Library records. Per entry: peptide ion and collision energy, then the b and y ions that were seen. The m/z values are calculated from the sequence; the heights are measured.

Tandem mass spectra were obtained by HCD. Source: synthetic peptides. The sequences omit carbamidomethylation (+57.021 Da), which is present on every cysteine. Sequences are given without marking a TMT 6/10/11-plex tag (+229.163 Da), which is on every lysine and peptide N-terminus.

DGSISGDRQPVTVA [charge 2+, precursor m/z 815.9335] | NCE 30
[
189.123 5 y2
290.171 5 y3
345.197 60 b1
402.219 8 b2
486.292 11 y5
489.251 18 b3
509.262 36 b8 2+
573.291 37 b9 2+
602.335 23 b4
614.351 4 y6
621.817 10 b10 2+
671.352 59 b11 2+
689.367 13 b5
721.875 83 b12 2+
746.388 4 b6
770.452 54 y7
771.410 100 b13 2+
861.415 50 b7
942.500 5 y9
1017.516 5 b8
1029.532 11 y10
1142.616 4 y11
1145.575 3 b9
1229.648 3 y12
1286.670 25 y13
1341.696 2 b11
]

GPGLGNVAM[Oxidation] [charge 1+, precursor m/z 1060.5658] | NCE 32
[
166.053 1 y1
237.090 3 y2
287.192 26 b1
384.244 4 b2
441.266 25 b3
554.350 50 b4
611.371 27 b5
725.414 100 b6
774.381 12 y8
824.483 80 b7
895.520 57 b8
]

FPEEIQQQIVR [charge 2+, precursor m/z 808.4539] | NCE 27
[
175.119 13 y1
377.239 100 b1
732.377 7 b4
1239.669 40 y10
]